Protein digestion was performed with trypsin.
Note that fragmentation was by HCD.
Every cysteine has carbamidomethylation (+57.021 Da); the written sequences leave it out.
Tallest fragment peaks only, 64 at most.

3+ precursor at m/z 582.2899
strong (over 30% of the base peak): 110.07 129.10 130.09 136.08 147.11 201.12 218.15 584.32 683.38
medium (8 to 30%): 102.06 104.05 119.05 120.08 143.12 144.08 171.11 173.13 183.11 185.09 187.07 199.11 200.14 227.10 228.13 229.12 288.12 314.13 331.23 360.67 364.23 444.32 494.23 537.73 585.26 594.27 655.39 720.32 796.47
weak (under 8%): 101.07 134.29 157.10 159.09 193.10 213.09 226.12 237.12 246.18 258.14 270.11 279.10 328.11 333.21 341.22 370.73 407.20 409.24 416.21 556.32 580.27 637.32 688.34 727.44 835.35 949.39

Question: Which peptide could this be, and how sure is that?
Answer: {"QRVAEVLNDPESMEK": 0.99}

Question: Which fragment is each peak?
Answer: 101.07 -> a1, 102.06 -> immonium E, 104.05 -> immonium M, 129.10 -> y1-18, 130.09 -> y1-17, 147.11 -> y1, 258.14 -> y2-18, 314.13 -> internal-PES, 360.67 -> y6(2+), 407.20 -> y3, 494.23 -> y4, 556.32 -> a5, 584.32 -> b5, 655.39 -> a6, 683.38 -> b6, 720.32 -> y6, 796.47 -> b7, 835.35 -> y7, 949.39 -> y8

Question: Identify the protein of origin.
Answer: Kinesin light chain 1 (Klc1, O88447), residues 503 to 517.

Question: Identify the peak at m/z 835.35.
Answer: The peak at m/z 835.35 belongs to y7, i.e. the last 7 residues (DPESMEK), charge 1+.